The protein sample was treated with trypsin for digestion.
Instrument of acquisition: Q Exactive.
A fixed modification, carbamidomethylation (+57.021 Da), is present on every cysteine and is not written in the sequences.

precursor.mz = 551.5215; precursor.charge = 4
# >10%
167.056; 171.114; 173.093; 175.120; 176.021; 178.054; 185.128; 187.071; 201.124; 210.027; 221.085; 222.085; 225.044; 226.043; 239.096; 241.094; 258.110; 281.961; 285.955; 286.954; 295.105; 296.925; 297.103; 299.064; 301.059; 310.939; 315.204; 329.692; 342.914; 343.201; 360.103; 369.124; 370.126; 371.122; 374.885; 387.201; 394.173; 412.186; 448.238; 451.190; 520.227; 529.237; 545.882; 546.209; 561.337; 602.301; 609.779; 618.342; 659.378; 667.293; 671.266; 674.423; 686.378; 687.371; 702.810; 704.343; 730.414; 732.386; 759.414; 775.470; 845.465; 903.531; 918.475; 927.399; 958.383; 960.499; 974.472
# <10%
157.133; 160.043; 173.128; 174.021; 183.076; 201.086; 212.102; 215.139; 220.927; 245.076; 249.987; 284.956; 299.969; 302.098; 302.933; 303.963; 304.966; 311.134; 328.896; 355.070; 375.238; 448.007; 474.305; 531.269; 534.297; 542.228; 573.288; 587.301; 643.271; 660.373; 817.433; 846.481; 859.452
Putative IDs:
1) VSKEELLADDEDEASEKPAK, strong, 90%
Modified residues: none; Molecular formula: C92H151N23O39; Calculated mass: 2202.0540 Da; Mass error: +1.3 ppm; Explained intensity: 12%; Cleavages seen: 10 of 19; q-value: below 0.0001; Precursor neutral mass: 2202.057 Da; Order not shown by the fragments: V1-K3, D10-E11, S15-K20
Identified fragments: 201.124 is y2-NH3; 315.204 is b3; 573.288 is b5; 609.779 is y11++; 659.378 is y6; 667.293 is y12++; 686.378 is b6; 702.810 is y13++; 730.414 is y7; 859.452 is y8; 974.472 is y9
Looks chimeric with: EAGATLSVLSR, 2+, precursor 552.31. Ions: 175.120 is y1; 201.086 is b2; 258.110 is b3; 375.238 is y3; 474.305 is y4; 561.337 is y5; 674.423 is y6; 775.470 is y7; 903.531 is y9